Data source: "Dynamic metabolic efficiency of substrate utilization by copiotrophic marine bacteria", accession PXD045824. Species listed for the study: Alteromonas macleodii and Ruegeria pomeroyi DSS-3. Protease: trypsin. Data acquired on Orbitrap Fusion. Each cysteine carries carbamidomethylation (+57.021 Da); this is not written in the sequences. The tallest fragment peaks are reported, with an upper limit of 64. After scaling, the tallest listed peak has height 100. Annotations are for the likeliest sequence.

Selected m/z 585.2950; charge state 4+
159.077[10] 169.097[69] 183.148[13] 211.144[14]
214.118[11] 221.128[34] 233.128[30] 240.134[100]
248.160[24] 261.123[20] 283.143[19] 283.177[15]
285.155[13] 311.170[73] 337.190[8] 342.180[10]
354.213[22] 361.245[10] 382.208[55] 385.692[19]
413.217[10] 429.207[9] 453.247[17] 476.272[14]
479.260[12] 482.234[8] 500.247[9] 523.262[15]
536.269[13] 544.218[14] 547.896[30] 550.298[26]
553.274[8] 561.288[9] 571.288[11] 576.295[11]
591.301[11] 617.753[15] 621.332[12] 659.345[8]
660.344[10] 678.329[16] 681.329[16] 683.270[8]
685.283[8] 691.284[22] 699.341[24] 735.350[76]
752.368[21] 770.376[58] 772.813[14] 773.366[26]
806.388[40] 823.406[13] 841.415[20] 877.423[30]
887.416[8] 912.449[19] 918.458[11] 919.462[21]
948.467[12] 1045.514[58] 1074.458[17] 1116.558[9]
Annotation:
ion	m/z
y2	248.16
y3	361.25
y4	476.27
y5	591.30
y6	678.33
y7	735.35
y8	806.39
y9	877.42
y10	948.47
y11	1045.51
y11(2+)	523.26
y12	1116.56
b5	429.21
b6	500.25
b7	571.29
b9	699.34
b10	770.38
b11	841.42
b12	912.45
b4-H2O	283.14
b6-H2O	482.23
b7-H2O	553.27
b9-H2O	681.33
b10-H2O	752.37
b11-H2O	823.41
int(AAA)	214.12
int(AAP)	240.13
int(AAAA)	285.16
int(AAAP)	311.17
int(QAAA)	342.18
int(PAAAA)	382.21
int(PAAAAP)	479.26
Candidates:
1. AATGQAAAGAAAPAAAAPAAAGSDDLTK (very high, 99%)
Formula: C97H160N30O37; Mass error: -2.2 ppm; Cleavages seen: 18 of 27; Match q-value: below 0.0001; Source protein: Large ribosomal subunit protein bL21 (rplU, Q5LRY0); Precursor neutral mass: 2337.151 Da